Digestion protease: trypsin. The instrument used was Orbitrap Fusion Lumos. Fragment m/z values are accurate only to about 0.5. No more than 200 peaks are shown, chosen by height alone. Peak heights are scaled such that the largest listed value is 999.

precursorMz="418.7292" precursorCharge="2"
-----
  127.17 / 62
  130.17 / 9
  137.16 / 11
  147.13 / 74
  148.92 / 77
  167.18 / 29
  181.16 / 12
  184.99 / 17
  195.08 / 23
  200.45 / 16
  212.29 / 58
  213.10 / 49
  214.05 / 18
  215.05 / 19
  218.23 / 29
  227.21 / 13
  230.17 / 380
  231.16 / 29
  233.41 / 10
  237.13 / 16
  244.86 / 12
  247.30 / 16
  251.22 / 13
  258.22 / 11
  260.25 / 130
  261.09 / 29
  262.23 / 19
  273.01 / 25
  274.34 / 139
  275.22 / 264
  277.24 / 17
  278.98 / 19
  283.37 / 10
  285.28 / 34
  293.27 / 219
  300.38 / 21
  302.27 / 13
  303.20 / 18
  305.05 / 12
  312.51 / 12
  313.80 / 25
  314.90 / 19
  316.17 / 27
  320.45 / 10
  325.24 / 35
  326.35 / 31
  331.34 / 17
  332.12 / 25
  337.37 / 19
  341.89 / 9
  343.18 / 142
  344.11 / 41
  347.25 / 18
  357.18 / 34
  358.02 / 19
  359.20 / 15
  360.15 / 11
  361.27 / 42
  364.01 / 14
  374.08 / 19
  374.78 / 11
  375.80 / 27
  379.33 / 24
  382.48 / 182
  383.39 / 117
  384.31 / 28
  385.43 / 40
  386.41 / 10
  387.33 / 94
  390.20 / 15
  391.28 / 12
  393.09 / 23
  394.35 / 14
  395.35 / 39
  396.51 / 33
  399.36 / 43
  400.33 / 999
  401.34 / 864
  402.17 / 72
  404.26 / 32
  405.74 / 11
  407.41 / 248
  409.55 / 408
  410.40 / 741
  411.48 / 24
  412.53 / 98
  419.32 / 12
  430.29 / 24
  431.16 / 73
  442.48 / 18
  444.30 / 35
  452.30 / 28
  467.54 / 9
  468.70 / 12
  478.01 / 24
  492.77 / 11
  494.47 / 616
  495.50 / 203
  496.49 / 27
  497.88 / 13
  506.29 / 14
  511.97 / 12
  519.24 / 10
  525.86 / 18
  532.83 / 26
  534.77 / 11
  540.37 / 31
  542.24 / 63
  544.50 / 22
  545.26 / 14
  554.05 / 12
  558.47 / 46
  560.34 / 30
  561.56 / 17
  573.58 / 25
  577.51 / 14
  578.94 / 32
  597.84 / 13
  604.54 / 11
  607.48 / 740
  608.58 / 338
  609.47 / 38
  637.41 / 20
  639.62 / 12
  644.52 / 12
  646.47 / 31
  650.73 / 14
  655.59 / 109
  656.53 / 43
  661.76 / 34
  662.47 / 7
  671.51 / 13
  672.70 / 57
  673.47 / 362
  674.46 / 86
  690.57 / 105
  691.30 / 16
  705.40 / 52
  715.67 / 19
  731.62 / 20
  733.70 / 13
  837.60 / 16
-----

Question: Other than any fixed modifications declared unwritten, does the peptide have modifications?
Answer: None.

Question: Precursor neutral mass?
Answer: The m/z less the proton mass (1.00728), all multiplied by 2, is 835.444 Da.

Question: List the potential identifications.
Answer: DNLSFLK (confidence 98%)

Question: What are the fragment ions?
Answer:
147.13 → y1
212.29 → b2-H2O
230.17 → b2
260.25 → y2
325.24 → b3-H2O
343.18 → b3
407.41 → y3
409.55 → prec-H2O++
430.29 → b4
494.47 → y4
495.50 → y4 iso1
560.34 → b5-NH3
607.48 → y5
608.58 → y5 iso1
690.57 → b6

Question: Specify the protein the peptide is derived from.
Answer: Peroxidase (SELMODRAFT_182951, D8SV34), residues 288 to 294 (shared; other genes: 1).

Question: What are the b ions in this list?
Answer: b2, b3, b4 and b6.

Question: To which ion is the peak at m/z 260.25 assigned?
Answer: It is y2 at m/z 260.25: the last 2 residues (LK), charge 1+.

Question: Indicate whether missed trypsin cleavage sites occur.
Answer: Missed sites: 0.